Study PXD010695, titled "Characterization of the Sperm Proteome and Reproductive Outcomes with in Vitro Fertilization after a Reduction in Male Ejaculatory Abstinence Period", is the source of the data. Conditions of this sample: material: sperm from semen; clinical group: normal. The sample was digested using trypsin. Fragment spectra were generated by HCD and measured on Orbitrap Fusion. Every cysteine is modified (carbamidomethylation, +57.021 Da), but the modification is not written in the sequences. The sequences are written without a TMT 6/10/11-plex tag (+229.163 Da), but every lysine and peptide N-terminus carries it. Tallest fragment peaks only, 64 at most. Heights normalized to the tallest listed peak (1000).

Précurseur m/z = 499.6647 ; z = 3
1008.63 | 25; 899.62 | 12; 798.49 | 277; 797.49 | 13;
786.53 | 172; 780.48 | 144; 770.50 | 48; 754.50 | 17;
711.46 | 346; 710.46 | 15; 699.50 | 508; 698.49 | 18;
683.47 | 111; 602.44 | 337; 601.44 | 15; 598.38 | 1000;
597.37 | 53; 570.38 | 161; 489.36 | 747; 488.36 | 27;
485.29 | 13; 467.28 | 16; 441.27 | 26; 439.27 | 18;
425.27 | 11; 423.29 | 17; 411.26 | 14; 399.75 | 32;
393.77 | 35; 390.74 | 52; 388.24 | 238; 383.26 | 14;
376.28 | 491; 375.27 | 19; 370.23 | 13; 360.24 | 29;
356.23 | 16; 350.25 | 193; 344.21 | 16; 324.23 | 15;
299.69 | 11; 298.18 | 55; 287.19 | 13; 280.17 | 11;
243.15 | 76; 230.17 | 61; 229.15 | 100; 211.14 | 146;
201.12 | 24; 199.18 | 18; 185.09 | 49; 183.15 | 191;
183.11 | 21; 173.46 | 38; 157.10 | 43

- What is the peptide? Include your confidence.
  #1 GTPLISPLIK [99%]

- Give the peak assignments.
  {"y1": 376.28, "y2": 489.36, "y3": 602.44, "y4": 699.50, "y4^2+": 350.25, "y5": 786.53, "y5^2+": 393.77, "y6": 899.62, "b1": 287.19, "b2": 388.24, "b3": 485.29, "b4": 598.38, "b5": 711.46, "b6": 798.49, "b8": 1008.63, "b2-18": 370.23, "b3-18": 467.28, "b6-18": 780.48, "a2": 360.24, "a4": 570.38, "a5": 683.47, "a6": 770.50, "int(SP-28)": 157.10, "int(IS-18)": 183.11, "int(PL-28)": 183.15, "int(SP)": 185.09, "int(IS)": 201.12, "int(PL)": 211.14, "int(ISP-18)": 280.17, "int(ISP)": 298.18, "int(PLI)": 324.23, "int(PLIS)": 411.26, "int(TPLI)": 425.27, "cleaved tag": 230.17}

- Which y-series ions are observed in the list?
  y1, y2, y3, y4, y5 and y6.

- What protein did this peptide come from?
  Fatty acid synthase (FASN, P49327), residues 826 to 835.

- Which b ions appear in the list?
  b1, b2, b3, b4, b5, b6 and b8.

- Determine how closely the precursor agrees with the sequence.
  The deviation from the calculated m/z of 499.6654 is -1.4 ppm.